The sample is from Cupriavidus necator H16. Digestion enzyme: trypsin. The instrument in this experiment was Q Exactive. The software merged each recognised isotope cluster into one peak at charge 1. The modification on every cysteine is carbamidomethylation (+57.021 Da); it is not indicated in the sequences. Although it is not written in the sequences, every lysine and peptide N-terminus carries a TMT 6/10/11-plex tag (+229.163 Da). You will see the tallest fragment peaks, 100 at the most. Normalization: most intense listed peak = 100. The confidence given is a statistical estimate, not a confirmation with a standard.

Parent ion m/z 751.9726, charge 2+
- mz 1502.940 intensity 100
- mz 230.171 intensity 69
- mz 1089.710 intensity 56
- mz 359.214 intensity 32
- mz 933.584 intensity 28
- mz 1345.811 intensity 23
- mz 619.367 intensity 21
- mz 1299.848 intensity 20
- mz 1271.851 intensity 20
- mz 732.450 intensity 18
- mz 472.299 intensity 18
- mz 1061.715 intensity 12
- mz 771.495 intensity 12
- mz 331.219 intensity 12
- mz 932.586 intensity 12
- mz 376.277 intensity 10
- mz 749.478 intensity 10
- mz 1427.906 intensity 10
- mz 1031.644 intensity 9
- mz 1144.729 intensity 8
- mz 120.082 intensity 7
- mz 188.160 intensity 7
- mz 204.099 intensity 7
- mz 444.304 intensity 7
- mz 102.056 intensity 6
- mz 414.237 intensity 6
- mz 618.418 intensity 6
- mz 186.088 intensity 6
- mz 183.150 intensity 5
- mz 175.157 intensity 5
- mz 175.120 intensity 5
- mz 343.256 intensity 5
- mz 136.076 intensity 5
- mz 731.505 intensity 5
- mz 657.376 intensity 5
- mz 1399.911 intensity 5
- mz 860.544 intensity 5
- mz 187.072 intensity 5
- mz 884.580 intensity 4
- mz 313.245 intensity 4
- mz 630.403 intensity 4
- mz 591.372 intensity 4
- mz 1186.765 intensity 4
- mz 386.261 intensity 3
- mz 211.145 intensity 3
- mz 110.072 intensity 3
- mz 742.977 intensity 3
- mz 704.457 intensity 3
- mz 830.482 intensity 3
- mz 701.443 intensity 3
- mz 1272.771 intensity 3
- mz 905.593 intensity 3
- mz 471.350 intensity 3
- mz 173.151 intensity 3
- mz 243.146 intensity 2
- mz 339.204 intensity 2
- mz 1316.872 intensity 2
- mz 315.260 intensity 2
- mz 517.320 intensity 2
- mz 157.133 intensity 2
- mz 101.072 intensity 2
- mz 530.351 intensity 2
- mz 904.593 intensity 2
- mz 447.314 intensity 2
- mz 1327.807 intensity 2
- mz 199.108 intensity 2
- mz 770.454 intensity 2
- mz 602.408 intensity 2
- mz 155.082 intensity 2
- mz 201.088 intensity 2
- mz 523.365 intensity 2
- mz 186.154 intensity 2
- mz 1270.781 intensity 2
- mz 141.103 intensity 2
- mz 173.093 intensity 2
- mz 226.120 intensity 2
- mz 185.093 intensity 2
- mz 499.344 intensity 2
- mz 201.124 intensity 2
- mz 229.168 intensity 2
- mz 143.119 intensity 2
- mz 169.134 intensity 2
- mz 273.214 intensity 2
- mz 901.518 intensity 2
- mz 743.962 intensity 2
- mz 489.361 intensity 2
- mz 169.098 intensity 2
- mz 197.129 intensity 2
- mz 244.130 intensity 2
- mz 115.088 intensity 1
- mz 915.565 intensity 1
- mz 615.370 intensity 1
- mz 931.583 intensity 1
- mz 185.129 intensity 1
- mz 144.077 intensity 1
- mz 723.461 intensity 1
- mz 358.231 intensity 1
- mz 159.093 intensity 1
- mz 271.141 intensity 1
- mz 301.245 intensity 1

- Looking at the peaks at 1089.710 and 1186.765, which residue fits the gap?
  gap=97.055; residue=proline (P); residue mass=97.053

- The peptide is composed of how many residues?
  Length: 9 residues.

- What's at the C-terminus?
  Glycine (G)

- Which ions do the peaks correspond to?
  1502.940 is parent+; 230.171 is intact tag; 1089.710 is b5+; 359.214 is b1+; 619.367 is b3+; 1299.848 is b7+; 1271.851 is a7+; 732.450 is b4+; 472.299 is b2+; 1061.715 is a5+; 771.495 is y5+; 331.219 is a1+; 1427.906 is b8+; 1031.644 is y7+; 1144.729 is y8+; 120.082 is imm F; 204.099 is y2+; 444.304 is a2+; 102.056 is imm E; 414.237 is y4+; 618.418 is internal FLK; 186.088 is y2-H2O+; 731.505 is internal IFLK; 1399.911 is a8+; 187.072 is y2-NH3+; 884.580 is y6+; 591.372 is a3+; 1186.765 is b6+; 704.457 is a4+; 339.204 is internal PIQ; 101.072 is imm Q

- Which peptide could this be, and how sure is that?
  EIFLKPIQG [very high, 99%]

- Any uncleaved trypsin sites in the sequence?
  Missed sites: 0.

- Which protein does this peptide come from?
  OmpA family protein (H16_A2944, Q0K7K1), residues 204 to 212.